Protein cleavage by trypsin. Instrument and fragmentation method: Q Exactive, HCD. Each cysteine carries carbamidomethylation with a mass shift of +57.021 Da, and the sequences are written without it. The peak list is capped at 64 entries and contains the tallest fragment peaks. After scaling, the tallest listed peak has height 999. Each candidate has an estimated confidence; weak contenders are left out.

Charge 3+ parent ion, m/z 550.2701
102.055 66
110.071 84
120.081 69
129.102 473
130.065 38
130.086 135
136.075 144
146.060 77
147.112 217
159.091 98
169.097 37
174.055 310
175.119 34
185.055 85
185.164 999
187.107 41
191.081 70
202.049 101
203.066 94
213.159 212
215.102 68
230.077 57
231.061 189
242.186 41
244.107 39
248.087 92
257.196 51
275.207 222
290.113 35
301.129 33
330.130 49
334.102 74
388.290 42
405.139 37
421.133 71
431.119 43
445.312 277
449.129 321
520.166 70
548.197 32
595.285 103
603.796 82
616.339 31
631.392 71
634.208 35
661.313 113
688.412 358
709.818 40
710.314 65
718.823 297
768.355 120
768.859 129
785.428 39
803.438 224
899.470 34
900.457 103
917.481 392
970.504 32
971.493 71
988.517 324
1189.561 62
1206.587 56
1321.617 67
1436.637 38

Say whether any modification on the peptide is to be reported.
Yep: dioxidation on W5.

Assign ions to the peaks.
147.112 y1 +K, 275.207 y2 +K, 388.290 y3 +L, 445.312 y4 +G, 631.392 y5 +W, 688.412 y6 +G, 803.438 y7 +D, 917.481 y8 +N, 988.517 y9 +A, 1206.587 y10 +W(diox), 603.796 y10(2+), 1321.617 y11 +D, 661.313 y11(2+), 1436.637 y12 +D, 718.823 y12(2+), 768.355 y13(2+) +V, 213.159 b2 +IV, 129.102 y1-H2O, 130.086 y1-NH3, 257.196 y2-H2O, 785.428 y7-H2O, 899.470 y8-H2O, 900.457 y8-NH3, 970.504 y9-H2O, 971.493 y9-NH3, 1189.561 y10-NH3, 595.285 y10-NH3(2+), 709.818 y12-H2O(2+), 710.314 y12-NH3(2+), 185.164 a2, 187.107 int(VD-CO), 203.066 int(DD-CO), 215.102 int(VD), 230.077 int(ND), 231.061 int(DD), 242.186 int(LK), 244.107 int(GW), 290.113 int(W(diox)A), 301.129 int(GWG), 330.130 int(VDD), 334.102 int(DW(diox)), 405.139 int(DW(diox)A), 449.129 int(DDW(diox)), 520.166 int(DDW(diox)A), 548.197 int(VDDW(diox)), 159.091 Imm-W, 768.859 y13(2+) M+1

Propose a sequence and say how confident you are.
1) IVDDW(diox)ANDGWGLKK 90%

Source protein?
Calnexin (CANX, P27824), residues 446 to 459.